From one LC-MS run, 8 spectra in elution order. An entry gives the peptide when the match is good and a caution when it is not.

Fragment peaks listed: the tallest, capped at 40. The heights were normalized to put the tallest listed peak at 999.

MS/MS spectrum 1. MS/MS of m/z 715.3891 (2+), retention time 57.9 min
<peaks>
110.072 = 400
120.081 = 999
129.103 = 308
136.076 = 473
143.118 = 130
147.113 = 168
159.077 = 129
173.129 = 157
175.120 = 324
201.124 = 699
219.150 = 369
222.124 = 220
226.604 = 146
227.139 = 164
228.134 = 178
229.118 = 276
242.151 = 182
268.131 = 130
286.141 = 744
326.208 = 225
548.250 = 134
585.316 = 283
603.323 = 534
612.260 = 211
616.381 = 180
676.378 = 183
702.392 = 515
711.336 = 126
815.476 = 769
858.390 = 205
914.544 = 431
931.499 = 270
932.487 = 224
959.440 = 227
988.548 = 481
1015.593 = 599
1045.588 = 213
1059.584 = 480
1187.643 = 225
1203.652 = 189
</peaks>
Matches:
#1 SAVQLQDLLDATR (tentative, 60%)
#2 QLEAEAKKNAAEK (doubtful, 10%)
Assignments (first sequence):
<peaks>
110.072 = 400 "?"
120.081 = 999 "?"
129.103 = 308 "?"
136.076 = 473 "?"
143.118 = 130 "?"
147.113 = 168 "?"
159.077 = 129 "b2"
173.129 = 157 "?"
175.120 = 324 "y1"
201.124 = 699 "?"
219.150 = 369 "?"
222.124 = 220 "?"
226.604 = 146 "?"
227.139 = 164 "?"
228.134 = 178 "?"
229.118 = 276 "?"
242.151 = 182 "?"
268.131 = 130 "?"
286.141 = 744 "?"
326.208 = 225 "?"
548.250 = 134 "?"
585.316 = 283 "?"
603.323 = 534 "?"
612.260 = 211 "?"
616.381 = 180 "?"
676.378 = 183 "?"
702.392 = 515 "?"
711.336 = 126 "?"
815.476 = 769 "?"
858.390 = 205 "?"
914.544 = 431 "?"
931.499 = 270 "y8"
932.487 = 224 "?"
959.440 = 227 "?"
988.548 = 481 "?"
1015.593 = 599 "?"
1045.588 = 213 "?"
1059.584 = 480 "?"
1187.643 = 225 "?"
1203.652 = 189 "?"
</peaks>

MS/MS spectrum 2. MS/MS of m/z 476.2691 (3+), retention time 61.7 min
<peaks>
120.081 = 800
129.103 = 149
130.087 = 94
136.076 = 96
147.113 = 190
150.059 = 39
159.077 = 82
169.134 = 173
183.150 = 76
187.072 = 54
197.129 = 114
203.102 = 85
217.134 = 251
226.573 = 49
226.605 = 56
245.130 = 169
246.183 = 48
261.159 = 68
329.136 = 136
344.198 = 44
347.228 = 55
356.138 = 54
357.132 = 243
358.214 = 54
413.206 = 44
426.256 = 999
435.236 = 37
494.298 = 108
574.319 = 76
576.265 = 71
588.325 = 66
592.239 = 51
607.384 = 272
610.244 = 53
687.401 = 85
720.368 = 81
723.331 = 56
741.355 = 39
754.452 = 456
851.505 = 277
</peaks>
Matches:
#1 DAALQGALLAELNK (fairly confident, 90%)
Assignments:
<peaks>
120.081 = 800 "?"
129.103 = 149 "y1-H2O"
130.087 = 94 "y1-NH3"
136.076 = 96 "?"
147.113 = 190 "y1"
150.059 = 39 "?"
159.077 = 82 "a2"
169.134 = 173 "?"
183.150 = 76 "?"
187.072 = 54 "b2"
197.129 = 114 "?"
203.102 = 85 "?"
217.134 = 251 "?"
226.573 = 49 "?"
226.605 = 56 "?"
245.130 = 169 "?"
246.183 = 48 "?"
261.159 = 68 "y2"
329.136 = 136 "?"
344.198 = 44 "?"
347.228 = 55 "?"
356.138 = 54 "?"
357.132 = 243 "?"
358.214 = 54 "?"
413.206 = 44 "?"
426.256 = 999 "?"
435.236 = 37 "?"
494.298 = 108 "?"
574.319 = 76 "y5"
576.265 = 71 "?"
588.325 = 66 "?"
592.239 = 51 "?"
607.384 = 272 "?"
610.244 = 53 "?"
687.401 = 85 "y6"
720.368 = 81 "?"
723.331 = 56 "?"
741.355 = 39 "?"
754.452 = 456 "?"
851.505 = 277 "?"
</peaks>
Probably mixed in: VPFLFTVK, 2+, precursor 475.79. Ions: b2 197.13, y2 246.18, b3 344.20, y3 347.23, y4 494.30, y5 607.38, y6 754.45, y7 851.51

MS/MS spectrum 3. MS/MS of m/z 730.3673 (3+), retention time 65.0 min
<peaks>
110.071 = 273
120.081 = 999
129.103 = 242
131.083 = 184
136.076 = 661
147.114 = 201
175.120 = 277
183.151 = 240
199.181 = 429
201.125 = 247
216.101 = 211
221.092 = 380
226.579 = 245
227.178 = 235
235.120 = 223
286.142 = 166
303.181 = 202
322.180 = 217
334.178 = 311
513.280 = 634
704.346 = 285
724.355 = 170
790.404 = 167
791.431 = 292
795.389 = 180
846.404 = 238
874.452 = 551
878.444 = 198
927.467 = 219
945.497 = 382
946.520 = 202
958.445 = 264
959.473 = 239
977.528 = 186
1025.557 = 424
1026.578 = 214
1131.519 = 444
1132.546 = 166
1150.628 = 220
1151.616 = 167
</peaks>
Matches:
#1 SASDKEVEIGDLAGLAEDLEK (fairly confident, 90%)
Assignments:
<peaks>
110.071 = 273 "?"
120.081 = 999 "?"
129.103 = 242 "y1-H2O"
131.083 = 184 "a2"
136.076 = 661 "?"
147.114 = 201 "y1"
175.120 = 277 "?"
183.151 = 240 "?"
199.181 = 429 "?"
201.125 = 247 "?"
216.101 = 211 "?"
221.092 = 380 "?"
226.579 = 245 "?"
227.178 = 235 "?"
235.120 = 223 "?"
286.142 = 166 "internal IGD"
303.181 = 202 "?"
322.180 = 217 "?"
334.178 = 311 "?"
513.280 = 634 "?"
704.346 = 285 "y6"
724.355 = 170 "prec-H2O+++"
790.404 = 167 "?"
791.431 = 292 "?"
795.389 = 180 "?"
846.404 = 238 "?"
874.452 = 551 "y8"
878.444 = 198 "?"
927.467 = 219 "y9-H2O"
945.497 = 382 "y9"
946.520 = 202 "?"
958.445 = 264 "?"
959.473 = 239 "b9"
977.528 = 186 "?"
1025.557 = 424 "?"
1026.578 = 214 "?"
1131.519 = 444 "b11"
1132.546 = 166 "?"
1150.628 = 220 "?"
1151.616 = 167 "?"
</peaks>

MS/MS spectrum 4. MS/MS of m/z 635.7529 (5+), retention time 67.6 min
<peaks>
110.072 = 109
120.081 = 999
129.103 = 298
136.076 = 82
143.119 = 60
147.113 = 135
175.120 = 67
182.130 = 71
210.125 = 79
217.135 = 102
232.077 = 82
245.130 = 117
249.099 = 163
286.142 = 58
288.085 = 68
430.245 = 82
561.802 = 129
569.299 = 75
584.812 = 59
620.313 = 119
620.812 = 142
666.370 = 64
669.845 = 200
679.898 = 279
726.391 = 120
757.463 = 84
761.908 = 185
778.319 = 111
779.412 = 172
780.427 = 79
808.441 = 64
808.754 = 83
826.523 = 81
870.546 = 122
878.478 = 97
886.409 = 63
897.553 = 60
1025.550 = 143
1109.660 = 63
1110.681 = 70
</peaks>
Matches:
#1 FSEPIRDSHVAVLAFFPVGAHAGPLLAVTR (fairly confident, 90%)
Assignments:
<peaks>
110.072 = 109 "immonium H"
120.081 = 999 "immonium F"
129.103 = 298 "?"
136.076 = 82 "?"
143.119 = 60 "?"
147.113 = 135 "?"
175.120 = 67 "y1"
182.130 = 71 "?"
210.125 = 79 "?"
217.135 = 102 "internal FP-CO"
232.077 = 82 "?"
245.130 = 117 "internal FP"
249.099 = 163 "?"
286.142 = 58 "?"
288.085 = 68 "?"
430.245 = 82 "?"
561.802 = 129 "?"
569.299 = 75 "?"
584.812 = 59 "?"
620.313 = 119 "b11++"
620.812 = 142 "b11++ isotope"
666.370 = 64 "?"
669.845 = 200 "b12++"
679.898 = 279 "y14++"
726.391 = 120 "b13++"
757.463 = 84 "?"
761.908 = 185 "b14++"
778.319 = 111 "?"
779.412 = 172 "?"
780.427 = 79 "?"
808.441 = 64 "?"
808.754 = 83 "?"
826.523 = 81 "y8"
870.546 = 122 "?"
878.478 = 97 "?"
886.409 = 63 "?"
897.553 = 60 "y9"
1025.550 = 143 "?"
1109.660 = 63 "?"
1110.681 = 70 "?"
</peaks>

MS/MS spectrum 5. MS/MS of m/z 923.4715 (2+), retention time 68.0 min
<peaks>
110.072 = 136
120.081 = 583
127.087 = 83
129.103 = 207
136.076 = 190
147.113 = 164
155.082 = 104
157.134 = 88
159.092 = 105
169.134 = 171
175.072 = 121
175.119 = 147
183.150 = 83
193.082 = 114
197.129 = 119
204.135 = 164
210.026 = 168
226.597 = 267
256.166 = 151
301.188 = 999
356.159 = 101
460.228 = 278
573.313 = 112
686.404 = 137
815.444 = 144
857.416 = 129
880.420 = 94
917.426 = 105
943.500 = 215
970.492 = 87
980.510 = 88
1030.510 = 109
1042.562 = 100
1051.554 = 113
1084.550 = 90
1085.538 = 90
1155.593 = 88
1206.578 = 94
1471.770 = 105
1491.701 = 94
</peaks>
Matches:
#1 ALAVADVEMNAVDVLC(+57.02)R (fairly confident, 90%)
Assignments:
<peaks>
110.072 = 136 "?"
120.081 = 583 "?"
127.087 = 83 "?"
129.103 = 207 "?"
136.076 = 190 "?"
147.113 = 164 "?"
155.082 = 104 "?"
157.134 = 88 "a2"
159.092 = 105 "?"
169.134 = 171 "?"
175.072 = 121 "?"
175.119 = 147 "y1"
183.150 = 83 "?"
193.082 = 114 "?"
197.129 = 119 "?"
204.135 = 164 "?"
210.026 = 168 "?"
226.597 = 267 "?"
256.166 = 151 "b3"
301.188 = 999 "?"
356.159 = 101 "?"
460.228 = 278 "?"
573.313 = 112 "?"
686.404 = 137 "?"
815.444 = 144 "?"
857.416 = 129 "?"
880.420 = 94 "?"
917.426 = 105 "?"
943.500 = 215 "?"
970.492 = 87 "?"
980.510 = 88 "?"
1030.510 = 109 "?"
1042.562 = 100 "?"
1051.554 = 113 "?"
1084.550 = 90 "?"
1085.538 = 90 "b11"
1155.593 = 88 "?"
1206.578 = 94 "y10"
1471.770 = 105 "?"
1491.701 = 94 "y13"
</peaks>

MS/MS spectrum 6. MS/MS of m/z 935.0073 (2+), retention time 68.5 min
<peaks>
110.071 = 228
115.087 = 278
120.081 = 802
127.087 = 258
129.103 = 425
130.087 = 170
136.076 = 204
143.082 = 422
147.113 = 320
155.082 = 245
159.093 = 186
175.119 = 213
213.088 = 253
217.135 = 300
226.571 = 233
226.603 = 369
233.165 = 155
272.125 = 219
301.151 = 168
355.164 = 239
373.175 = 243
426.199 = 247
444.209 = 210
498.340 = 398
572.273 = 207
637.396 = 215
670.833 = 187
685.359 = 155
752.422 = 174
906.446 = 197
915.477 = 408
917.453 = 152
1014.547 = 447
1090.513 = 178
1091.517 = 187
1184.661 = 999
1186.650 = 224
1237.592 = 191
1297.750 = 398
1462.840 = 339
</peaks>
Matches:
#1 AAETAQLGLVYDYTLLK (confident, 99%)
Assignments:
<peaks>
110.071 = 228 "?"
115.087 = 278 "a2"
120.081 = 802 "?"
127.087 = 258 "?"
129.103 = 425 "y1-H2O"
130.087 = 170 "y1-NH3"
136.076 = 204 "immonium Y"
143.082 = 422 "b2"
147.113 = 320 "y1"
155.082 = 245 "?"
159.093 = 186 "?"
175.119 = 213 "?"
213.088 = 253 "?"
217.135 = 300 "?"
226.571 = 233 "?"
226.603 = 369 "?"
233.165 = 155 "?"
272.125 = 219 "b3"
301.151 = 168 "internal TAQ"
355.164 = 239 "b4-H2O"
373.175 = 243 "b4"
426.199 = 247 "b5-H2O"
444.209 = 210 "b5"
498.340 = 398 "?"
572.273 = 207 "b6"
637.396 = 215 "y5"
670.833 = 187 "?"
685.359 = 155 "b7"
752.422 = 174 "y6"
906.446 = 197 "?"
915.477 = 408 "y7"
917.453 = 152 "?"
1014.547 = 447 "y8"
1090.513 = 178 "?"
1091.517 = 187 "?"
1184.661 = 999 "y10"
1186.650 = 224 "?"
1237.592 = 191 "?"
1297.750 = 398 "y11"
1462.840 = 339 "?"
</peaks>

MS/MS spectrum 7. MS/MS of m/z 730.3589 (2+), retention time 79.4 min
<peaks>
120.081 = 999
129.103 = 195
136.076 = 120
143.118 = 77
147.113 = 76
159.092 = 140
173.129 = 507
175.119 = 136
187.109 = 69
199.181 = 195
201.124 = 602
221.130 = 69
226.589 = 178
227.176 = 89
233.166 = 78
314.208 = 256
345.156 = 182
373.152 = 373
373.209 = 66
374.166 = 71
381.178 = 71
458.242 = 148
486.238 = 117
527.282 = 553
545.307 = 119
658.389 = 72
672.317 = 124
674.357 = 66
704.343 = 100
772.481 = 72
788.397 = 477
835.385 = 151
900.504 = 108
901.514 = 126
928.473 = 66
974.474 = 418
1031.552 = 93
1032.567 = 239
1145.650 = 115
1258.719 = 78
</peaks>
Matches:
#1 (-17.03)-QNFIWGGFPGPEK (confident, 99%)
Assignments:
<peaks>
120.081 = 999 "immonium F"
129.103 = 195 "y1-H2O"
136.076 = 120 "?"
143.118 = 77 "?"
147.113 = 76 "y1"
159.092 = 140 "immonium W"
173.129 = 507 "?"
175.119 = 136 "?"
187.109 = 69 "?"
199.181 = 195 "?"
201.124 = 602 "?"
221.130 = 69 "?"
226.589 = 178 "?"
227.176 = 89 "?"
233.166 = 78 "?"
314.208 = 256 "?"
345.156 = 182 "a3"
373.152 = 373 "b3"
373.209 = 66 "y3"
374.166 = 71 "?"
381.178 = 71 "internal PGPE"
458.242 = 148 "a4"
486.238 = 117 "b4"
527.282 = 553 "y5"
545.307 = 119 "?"
658.389 = 72 "?"
672.317 = 124 "b5"
674.357 = 66 "y6"
704.343 = 100 "?"
772.481 = 72 "?"
788.397 = 477 "y8"
835.385 = 151 "?"
900.504 = 108 "?"
901.514 = 126 "?"
928.473 = 66 "?"
974.474 = 418 "y9"
1031.552 = 93 "?"
1032.567 = 239 "?"
1145.650 = 115 "?"
1258.719 = 78 "?"
</peaks>
Probably mixed in: TVLIMELINNVAK, 2+, precursor 729.43. Ions: b2 201.12, b3 314.21, y5 545.31, y6 658.39, y9 1031.55

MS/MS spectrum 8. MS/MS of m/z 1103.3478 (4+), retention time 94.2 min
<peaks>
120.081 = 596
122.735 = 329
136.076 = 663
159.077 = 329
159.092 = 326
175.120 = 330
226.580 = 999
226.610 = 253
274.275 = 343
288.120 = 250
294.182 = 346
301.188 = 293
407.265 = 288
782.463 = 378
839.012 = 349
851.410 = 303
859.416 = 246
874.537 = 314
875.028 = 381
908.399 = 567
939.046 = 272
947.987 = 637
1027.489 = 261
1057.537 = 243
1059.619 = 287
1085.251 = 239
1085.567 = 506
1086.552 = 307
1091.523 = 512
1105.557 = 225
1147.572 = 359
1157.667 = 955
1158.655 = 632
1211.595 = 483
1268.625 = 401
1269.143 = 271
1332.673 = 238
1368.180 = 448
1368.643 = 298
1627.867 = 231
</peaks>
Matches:
#1 KKLDPLEAYVPPVILAQLQIQDLEGFLNVEKPEFEAC(+57.02)R (tentative, 60%)
Assignments:
<peaks>
120.081 = 596 "immonium F"
122.735 = 329 "?"
136.076 = 663 "immonium Y"
159.077 = 329 "?"
159.092 = 326 "?"
175.120 = 330 "y1"
226.580 = 999 "?"
226.610 = 253 "?"
274.275 = 343 "?"
288.120 = 250 "?"
294.182 = 346 "internal VPP"
301.188 = 293 "?"
407.265 = 288 "?"
782.463 = 378 "b14++"
839.012 = 349 "b15++"
851.410 = 303 "?"
859.416 = 246 "?"
874.537 = 314 "b16++"
875.028 = 381 "?"
908.399 = 567 "y7"
939.046 = 272 "?"
947.987 = 637 "?"
1027.489 = 261 "?"
1057.537 = 243 "?"
1059.619 = 287 "?"
1085.251 = 239 "y28+++"
1085.567 = 506 "?"
1086.552 = 307 "?"
1091.523 = 512 "?"
1105.557 = 225 "?"
1147.572 = 359 "y19++"
1157.667 = 955 "b10"
1158.655 = 632 "?"
1211.595 = 483 "y20++"
1268.625 = 401 "?"
1269.143 = 271 "?"
1332.673 = 238 "?"
1368.180 = 448 "?"
1368.643 = 298 "?"
1627.867 = 231 "?"
</peaks>

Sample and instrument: organism=Arabidopsis thaliana. The study asks how state transitions affect thylakoid protein turnover in Arabidopsis. In vivo 15N labelling was used to measure turnover rates in wild type Col-0 and in stn7-1 and tap38-1 knockout mutants, which are locked in State I and State II respectively. Only two wild-type runs, at labelling time points T0 and T1, are present here. Thylakoid proteins reduced (TCEP), alkylated (iodoacetamide), trypsin in-solution digest, C18 desalting; nano-LC (Ultimate 3000, PepMap C18) on Orbitrap Exploris 240 with a long acetonitrile gradient; 15N metabolic labelling for turnover. Experimental condition: strain: Col-0; genotype: wild type; treatment: 15N metabolic labelling. Protease used: trypsin. Spectra from Orbitrap Exploris 240, fragmentation method HCD.